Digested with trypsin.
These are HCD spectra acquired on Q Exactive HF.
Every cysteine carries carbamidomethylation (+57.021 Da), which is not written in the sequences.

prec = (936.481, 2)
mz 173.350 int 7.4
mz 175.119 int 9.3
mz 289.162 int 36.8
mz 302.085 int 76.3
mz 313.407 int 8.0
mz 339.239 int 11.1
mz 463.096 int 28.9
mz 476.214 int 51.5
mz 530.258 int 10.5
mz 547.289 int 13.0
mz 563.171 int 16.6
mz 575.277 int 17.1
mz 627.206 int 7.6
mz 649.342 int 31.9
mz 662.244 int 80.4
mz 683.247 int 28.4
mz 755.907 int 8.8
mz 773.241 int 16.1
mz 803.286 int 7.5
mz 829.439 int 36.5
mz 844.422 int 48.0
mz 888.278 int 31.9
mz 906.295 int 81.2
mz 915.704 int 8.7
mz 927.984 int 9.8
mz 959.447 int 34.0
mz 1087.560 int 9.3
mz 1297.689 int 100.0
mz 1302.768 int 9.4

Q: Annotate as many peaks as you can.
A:
ion	m/z
y1 +R	175.12
y2 +N	289.16
y8	844.42
y9 +N[Deamidated]	959.45
y10 +K	1087.56
y12^2 +PI	649.34
y14^2 +NV	755.91
y15^2 +F	829.44
b4	476.21
b5 +V	575.28
b12	1297.69
a5	547.29
parent-17^2	927.98
int. PIK	339.24

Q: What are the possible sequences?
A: VDFNVPIKN[Deamidated]GVIGNDNR
Match probability: 0.98

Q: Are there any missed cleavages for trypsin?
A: Count: 1. Location: after K8.